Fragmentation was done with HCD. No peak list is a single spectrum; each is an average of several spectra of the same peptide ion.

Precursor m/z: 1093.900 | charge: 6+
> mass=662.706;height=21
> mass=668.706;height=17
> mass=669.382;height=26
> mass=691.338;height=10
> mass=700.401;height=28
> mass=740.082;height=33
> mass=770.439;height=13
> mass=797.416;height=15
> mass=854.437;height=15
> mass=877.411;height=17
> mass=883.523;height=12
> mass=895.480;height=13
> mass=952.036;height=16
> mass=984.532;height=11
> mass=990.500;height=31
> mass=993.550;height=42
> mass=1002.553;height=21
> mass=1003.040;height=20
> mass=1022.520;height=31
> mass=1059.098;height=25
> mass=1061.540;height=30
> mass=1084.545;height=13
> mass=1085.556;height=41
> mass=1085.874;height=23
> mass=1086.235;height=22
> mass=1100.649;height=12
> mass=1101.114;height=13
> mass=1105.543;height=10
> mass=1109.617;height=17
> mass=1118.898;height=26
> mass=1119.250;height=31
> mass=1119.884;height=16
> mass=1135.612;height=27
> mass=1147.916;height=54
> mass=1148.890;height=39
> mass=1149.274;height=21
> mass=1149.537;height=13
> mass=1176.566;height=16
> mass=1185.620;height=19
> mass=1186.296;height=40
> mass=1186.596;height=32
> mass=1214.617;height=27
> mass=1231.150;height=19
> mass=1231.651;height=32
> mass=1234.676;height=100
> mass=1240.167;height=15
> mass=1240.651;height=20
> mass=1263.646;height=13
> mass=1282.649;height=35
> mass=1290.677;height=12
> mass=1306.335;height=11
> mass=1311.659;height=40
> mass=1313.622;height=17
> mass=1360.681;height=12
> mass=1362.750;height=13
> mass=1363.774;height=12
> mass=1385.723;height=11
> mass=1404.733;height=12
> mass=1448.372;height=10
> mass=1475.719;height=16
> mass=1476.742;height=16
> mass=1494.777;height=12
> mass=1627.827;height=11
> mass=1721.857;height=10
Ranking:
- Q[-17.0265]VTLRESGPALVKPTQTLTLTC[+57.0215]TFSGFSLSTAGMSVGWIRQPPGKALEWLADIWWDDKK [90%]
Formula: C299H462N76O86S2; Calculated mass: 6557.3556 Da; Order not shown by the fragments: Q1-S7, P9-A10, P14-T17, C22-T23, T31-A32, G33-V36, G37-Q41, P42-E48, W49-L50, W55-K59
Fragment assignments:
> mass=662.706;height=21 "unknown"
> mass=668.706;height=17 "b19 3+"
> mass=669.382;height=26 "unknown"
> mass=691.338;height=10 "y5"
> mass=700.401;height=28 "unknown"
> mass=740.082;height=33 "b21 3+"
> mass=770.439;height=13 "unknown"
> mass=797.416;height=15 "b7"
> mass=854.437;height=15 "b8"
> mass=877.411;height=17 "y6"
> mass=883.523;height=12 "unknown"
> mass=895.480;height=13 "b17 2+"
> mass=952.036;height=16 "b18 2+"
> mass=984.532;height=11 "unknown"
> mass=990.500;height=31 "y7"
> mass=993.550;height=42 "b19-H2O 2+"
> mass=1002.553;height=21 "b19 2+"
> mass=1003.040;height=20 "b19 2+ iso1"
> mass=1022.520;height=31 "b10"
> mass=1059.098;height=25 "b20 2+"
> mass=1061.540;height=30 "y27 3+"
> mass=1084.545;height=13 "y18 2+"
> mass=1085.556;height=41 "unknown"
> mass=1085.874;height=23 "unknown"
> mass=1086.235;height=22 "unknown"
> mass=1100.649;height=12 "unknown"
> mass=1101.114;height=13 "b21-NH3 2+"
> mass=1105.543;height=10 "y8"
> mass=1109.617;height=17 "b21 2+"
> mass=1118.898;height=26 "y29 3+"
> mass=1119.250;height=31 "y29 3+ iso1"
> mass=1119.884;height=16 "unknown"
> mass=1135.612;height=27 "b11"
> mass=1147.916;height=54 "y30 3+"
> mass=1148.890;height=39 "unknown"
> mass=1149.274;height=21 "unknown"
> mass=1149.537;height=13 "unknown"
> mass=1176.566;height=16 "y9"
> mass=1185.620;height=19 "y31 3+"
> mass=1186.296;height=40 "unknown"
> mass=1186.596;height=32 "unknown"
> mass=1214.617;height=27 "y32 3+"
> mass=1231.150;height=19 "b23-H2O 2+"
> mass=1231.651;height=32 "b23-NH3 2+"
> mass=1234.676;height=100 "b12"
> mass=1240.167;height=15 "b23 2+"
> mass=1240.651;height=20 "b23 2+ iso1"
> mass=1263.646;height=13 "y33 3+"
> mass=1282.649;height=35 "y34 3+"
> mass=1290.677;height=12 "unknown"
> mass=1306.335;height=11 "unknown"
> mass=1311.659;height=40 "y35 3+"
> mass=1313.622;height=17 "unknown"
> mass=1360.681;height=12 "y36 3+"
> mass=1362.750;height=13 "b13"
> mass=1363.774;height=12 "b13 iso1"
> mass=1385.723;height=11 "b26 2+"
> mass=1404.733;height=12 "y23 2+"
> mass=1448.372;height=10 "unknown"
> mass=1475.719;height=16 "y11"
> mass=1476.742;height=16 "y11 iso1"
> mass=1494.777;height=12 "unknown"
> mass=1627.827;height=11 "unknown"
> mass=1721.857;height=10 "unknown"